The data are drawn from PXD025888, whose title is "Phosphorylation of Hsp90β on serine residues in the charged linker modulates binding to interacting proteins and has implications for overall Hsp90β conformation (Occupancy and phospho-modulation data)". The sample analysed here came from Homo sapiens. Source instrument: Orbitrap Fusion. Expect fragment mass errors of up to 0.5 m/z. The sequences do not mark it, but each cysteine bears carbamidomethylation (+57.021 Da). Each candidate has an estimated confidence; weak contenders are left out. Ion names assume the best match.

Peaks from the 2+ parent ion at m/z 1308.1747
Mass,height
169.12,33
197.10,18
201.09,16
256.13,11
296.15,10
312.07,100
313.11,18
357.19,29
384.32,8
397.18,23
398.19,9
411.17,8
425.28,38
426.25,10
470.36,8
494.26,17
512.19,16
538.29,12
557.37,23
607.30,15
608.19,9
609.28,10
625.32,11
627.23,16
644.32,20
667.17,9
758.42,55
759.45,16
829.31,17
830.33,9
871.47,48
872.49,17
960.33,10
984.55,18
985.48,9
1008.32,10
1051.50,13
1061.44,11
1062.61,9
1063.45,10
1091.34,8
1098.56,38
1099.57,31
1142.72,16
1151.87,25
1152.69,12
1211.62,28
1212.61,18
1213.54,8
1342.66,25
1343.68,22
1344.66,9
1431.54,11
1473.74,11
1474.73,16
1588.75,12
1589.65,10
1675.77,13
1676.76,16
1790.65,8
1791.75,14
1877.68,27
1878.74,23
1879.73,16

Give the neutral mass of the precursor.
Mass (neutral) 2614.335 Da, computed as (m/z − 1.00728) × 2.

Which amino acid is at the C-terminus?
The residue is lysine (K).

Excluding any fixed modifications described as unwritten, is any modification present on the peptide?
Modified: yes (a heavy SILAC label on K24).

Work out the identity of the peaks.
- 201.09: b2
- 256.13: y2
- 296.15: b3-H2O
- 357.19: y3
- 411.17: b4
- 470.36: y4
- 557.37: y5
- 607.30: b6-H2O
- 625.32: b6
- 627.23: y6-NH3
- 644.32: y6
- 758.42: y7
- 759.45: y7 isotope
- 871.47: y8
- 872.49: y8 isotope
- 984.55: y9
- 985.48: y9 isotope
- 1098.56: y10
- 1099.57: y10 isotope
- 1211.62: y11
- 1212.61: y11 isotope
- 1342.66: y12
- 1343.68: y12 isotope
- 1473.74: y13
- 1588.75: y14
- 1589.65: y14 isotope
- 1675.77: y15
- 1790.65: y16

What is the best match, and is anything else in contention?
1. ISIPVDISDSDMMLNIINSSITTK[Label:13C(6)15N(2)]: 0.99